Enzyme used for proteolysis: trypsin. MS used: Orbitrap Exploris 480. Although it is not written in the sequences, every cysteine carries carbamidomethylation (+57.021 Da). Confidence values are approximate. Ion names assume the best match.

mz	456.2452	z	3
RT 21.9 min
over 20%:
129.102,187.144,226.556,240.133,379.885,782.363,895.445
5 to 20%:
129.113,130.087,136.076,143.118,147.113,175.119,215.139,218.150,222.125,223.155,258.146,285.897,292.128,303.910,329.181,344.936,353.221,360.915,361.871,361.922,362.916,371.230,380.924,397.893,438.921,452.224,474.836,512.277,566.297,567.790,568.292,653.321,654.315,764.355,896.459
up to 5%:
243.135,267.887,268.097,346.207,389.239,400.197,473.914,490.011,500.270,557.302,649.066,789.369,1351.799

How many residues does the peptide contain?
12 residues long.

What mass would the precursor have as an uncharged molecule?
1365.714 Da, obtained as 3 × (m/z − 1.00728).

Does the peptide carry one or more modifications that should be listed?
No, there is none to report.

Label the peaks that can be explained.
147.113 (y1) | 218.150 (y2) | 346.207 (y3) | 566.297 (y5) | 653.321 (y6) | 782.363 (y7) | 895.445 (y8) | 512.277 (y9^2) | 215.139 (b2) | 129.102 (y1-H2O) | 130.087 (y1-NH3) | 329.181 (y3-NH3) | 764.355 (y7-H2O) | 567.790 (y10-H2O^2) | 568.292 (y10-NH3^2) | 187.144 (a2) | 240.133 (EK-H2O internal) | 243.135 (LE internal) | 258.146 (EK internal) | 292.128 (YQ internal) | 353.221 (LEK-H2O internal) | 371.230 (LEK internal) | 500.270 (EKIE internal) | 136.076 (Imm-Y)

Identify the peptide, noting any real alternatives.
#1 TLEKIESGYQAK: 99%

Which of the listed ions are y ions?
y1, y2, y3, y5, y6, y7, y8 and y9.